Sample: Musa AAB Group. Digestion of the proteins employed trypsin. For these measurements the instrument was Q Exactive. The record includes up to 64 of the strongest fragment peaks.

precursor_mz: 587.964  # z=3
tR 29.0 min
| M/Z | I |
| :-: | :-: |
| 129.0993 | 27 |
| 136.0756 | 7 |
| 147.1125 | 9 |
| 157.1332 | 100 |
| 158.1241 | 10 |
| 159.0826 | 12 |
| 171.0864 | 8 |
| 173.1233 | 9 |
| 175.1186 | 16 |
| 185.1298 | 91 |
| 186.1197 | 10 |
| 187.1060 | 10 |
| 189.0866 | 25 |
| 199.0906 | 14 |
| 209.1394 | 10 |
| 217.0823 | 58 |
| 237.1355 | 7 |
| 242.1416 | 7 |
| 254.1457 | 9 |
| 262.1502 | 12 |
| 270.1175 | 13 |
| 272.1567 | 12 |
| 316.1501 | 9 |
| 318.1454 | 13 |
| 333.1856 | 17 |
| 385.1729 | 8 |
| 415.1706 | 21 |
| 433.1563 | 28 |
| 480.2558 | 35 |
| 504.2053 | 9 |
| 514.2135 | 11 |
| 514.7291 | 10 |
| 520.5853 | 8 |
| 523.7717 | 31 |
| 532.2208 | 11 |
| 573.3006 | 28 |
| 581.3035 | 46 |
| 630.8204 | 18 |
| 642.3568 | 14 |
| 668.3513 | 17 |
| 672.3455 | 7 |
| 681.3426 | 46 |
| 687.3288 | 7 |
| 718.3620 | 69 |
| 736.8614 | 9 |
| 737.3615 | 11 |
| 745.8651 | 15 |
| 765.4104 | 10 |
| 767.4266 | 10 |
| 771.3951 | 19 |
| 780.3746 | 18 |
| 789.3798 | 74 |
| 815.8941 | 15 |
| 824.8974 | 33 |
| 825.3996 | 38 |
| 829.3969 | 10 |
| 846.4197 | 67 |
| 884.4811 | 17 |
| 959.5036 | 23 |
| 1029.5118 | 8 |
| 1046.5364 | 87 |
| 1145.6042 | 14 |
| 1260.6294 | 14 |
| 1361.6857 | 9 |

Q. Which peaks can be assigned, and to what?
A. y1 +R = 175.1186, y2 +S = 262.1502, y3 +A = 333.1856, y4 +F = 480.2558, y5 +T = 581.3035, y6 +H = 718.3620, y7 +Q = 846.4197, y8 +I = 959.5036, y9 +S = 1046.5364, y9^2+ = 523.7717, y10 +V = 1145.6042, y10^2+ = 573.3006, y11 +D = 1260.6294, y11^2+ = 630.8204, y12 +T = 1361.6857, y12^2+ = 681.3426, y13^2+ +E = 745.8651, y14^2+ +S = 789.3798, y15^2+ +A = 824.8974, b2 +IA = 185.1298, b3 +S = 272.1567, y7-17 = 829.3969, y9-17 = 1029.5118, y13-18^2+ = 736.8614, y14-18^2+ = 780.3746, y15-18^2+ = 815.8941, a2 = 157.1332, int VS = 187.1060, int SE-28 = 189.0866, int SE = 217.0823, int TDV = 316.1501, int SETD = 433.1563, y13-18^2+ 13C = 737.3615, y15^2+ 13C = 825.3996

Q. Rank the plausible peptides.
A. IASETDVSIQHTFASR, probability 99%

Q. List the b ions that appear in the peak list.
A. b2 and b3.

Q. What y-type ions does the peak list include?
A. y1, y2, y3, y4, y5, y6, y7, y8, y9, y10, y11, y12, y13, y14 and y15.